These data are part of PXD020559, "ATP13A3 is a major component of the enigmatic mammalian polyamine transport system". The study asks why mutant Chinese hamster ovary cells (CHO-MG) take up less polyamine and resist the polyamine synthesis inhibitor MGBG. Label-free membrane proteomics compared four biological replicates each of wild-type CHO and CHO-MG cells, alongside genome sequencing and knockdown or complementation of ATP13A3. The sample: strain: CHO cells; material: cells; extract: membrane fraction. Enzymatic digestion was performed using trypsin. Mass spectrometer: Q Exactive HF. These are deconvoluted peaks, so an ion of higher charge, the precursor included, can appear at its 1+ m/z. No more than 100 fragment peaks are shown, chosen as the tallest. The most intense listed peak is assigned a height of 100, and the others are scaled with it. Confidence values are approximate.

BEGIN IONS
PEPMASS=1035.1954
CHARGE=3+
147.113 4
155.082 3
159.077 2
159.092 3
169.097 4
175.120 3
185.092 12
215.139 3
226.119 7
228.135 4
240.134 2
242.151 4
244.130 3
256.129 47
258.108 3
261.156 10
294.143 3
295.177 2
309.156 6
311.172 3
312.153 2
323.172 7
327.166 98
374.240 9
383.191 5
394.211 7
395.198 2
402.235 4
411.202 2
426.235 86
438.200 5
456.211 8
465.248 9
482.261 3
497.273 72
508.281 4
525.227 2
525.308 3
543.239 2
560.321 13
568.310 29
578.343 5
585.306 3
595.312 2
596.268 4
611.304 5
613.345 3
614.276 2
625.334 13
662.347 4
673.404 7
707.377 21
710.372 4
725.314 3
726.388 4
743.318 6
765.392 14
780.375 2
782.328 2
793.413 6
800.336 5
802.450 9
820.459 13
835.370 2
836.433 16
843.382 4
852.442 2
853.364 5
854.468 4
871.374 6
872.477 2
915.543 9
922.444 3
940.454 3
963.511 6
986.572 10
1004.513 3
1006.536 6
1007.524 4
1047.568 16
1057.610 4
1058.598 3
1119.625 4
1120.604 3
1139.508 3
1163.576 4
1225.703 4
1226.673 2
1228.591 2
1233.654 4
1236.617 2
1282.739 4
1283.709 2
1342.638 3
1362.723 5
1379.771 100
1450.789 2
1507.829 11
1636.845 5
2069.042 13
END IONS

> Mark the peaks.
147.113 (y1), 155.082 (PG internal), 159.077 (GT internal), 159.092 (Imm-W), 169.097 (AP internal), 185.092 (b2), 226.119 (GAP internal), 228.135 (a3), 240.134 (APA internal), 242.151 (AAV internal), 244.130 (y2-NH3), 256.129 (b3), 258.108 (AEG internal), 261.156 (y2), 309.156 (b4-H2O), 311.172 (PAAA internal), 323.172 (APGP internal), 327.166 (b4), 374.240 (y3), 394.211 (PGPAA internal), 426.235 (b5), 456.211 (PAGTE internal), 465.248 (PGPAAA internal), 497.273 (b6), 543.239 (PAGTES internal), 560.321 (y4), 568.310 (b7), 613.345 (y11^2+), 625.334 (b8), 673.404 (y5), 726.388 (b9), 765.392 (b10-H2O), 802.450 (y6), 836.433 (b11-H2O), 854.468 (y17^2+), 986.572 (y8), 1004.513 (b13-H2O), 1057.610 (y9), 1225.703 (y11), 1379.771 (y13), 1507.829 (y15)

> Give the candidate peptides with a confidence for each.
[Acetyl]-AAAAVAAGTGAPAGTESAEGAPGPAAALELWLNK (very high)

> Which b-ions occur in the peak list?
b2, b3, b4, b5, b6, b7, b8 and b9.

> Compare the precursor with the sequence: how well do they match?
The expected m/z is 1035.1947, making the error +0.7 ppm.

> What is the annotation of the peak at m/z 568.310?
m/z 568.310 represents b7, namely the first 7 residues (AAAAVAA), charge 1+.